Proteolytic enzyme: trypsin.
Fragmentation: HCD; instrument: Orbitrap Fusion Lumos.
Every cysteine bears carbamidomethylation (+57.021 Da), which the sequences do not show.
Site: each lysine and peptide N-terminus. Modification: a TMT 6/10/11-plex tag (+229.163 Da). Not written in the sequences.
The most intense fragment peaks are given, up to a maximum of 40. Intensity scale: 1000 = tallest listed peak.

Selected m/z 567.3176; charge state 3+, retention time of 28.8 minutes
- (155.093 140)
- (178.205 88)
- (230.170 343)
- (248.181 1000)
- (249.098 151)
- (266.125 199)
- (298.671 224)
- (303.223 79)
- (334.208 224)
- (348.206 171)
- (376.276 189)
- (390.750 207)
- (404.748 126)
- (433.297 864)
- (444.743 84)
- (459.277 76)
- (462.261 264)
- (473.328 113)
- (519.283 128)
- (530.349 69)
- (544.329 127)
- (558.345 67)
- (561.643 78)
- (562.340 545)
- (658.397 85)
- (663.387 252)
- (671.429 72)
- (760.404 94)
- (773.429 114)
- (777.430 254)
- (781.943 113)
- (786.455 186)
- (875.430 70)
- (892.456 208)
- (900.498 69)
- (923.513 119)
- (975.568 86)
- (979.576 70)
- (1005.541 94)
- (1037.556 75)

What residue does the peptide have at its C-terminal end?
K = lysine.

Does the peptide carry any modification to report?
No.

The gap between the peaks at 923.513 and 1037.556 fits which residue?
The gap is 114.043, which matches asparagine (N), residue mass 114.043.

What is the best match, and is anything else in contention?
HQTVLDNTEGK
Reliability: secure

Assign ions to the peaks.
{"376.276": "y1 +K", "433.297": "y2 +G", "562.340": "y3 +E", "663.387": "y4 +T", "777.430": "y5 +N", "892.456": "y6 +D", "1005.541": "y7 +L", "298.671": "b3^2 +HQT", "348.206": "b4^2 +V", "404.748": "b5^2 +L", "923.513": "b6 +D", "462.261": "b6^2", "1037.556": "b7 +N", "519.283": "b7^2", "544.329": "y3-18", "760.404": "y5-17", "875.430": "y6-17", "561.643": "precursor-17^3", "230.170": "whole tag"}

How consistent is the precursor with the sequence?
The calculated m/z is 567.3175, so the error is +0.2 ppm.

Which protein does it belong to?
Serotransferrin (Tf, Q921I1), residues 555 to 565 (shared; other genes: 1).

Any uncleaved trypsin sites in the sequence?
There are none.

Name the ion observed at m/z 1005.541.
m/z 1005.541 is assigned as y7, that is, the last 7 residues (LDNTEGK), charge 1+.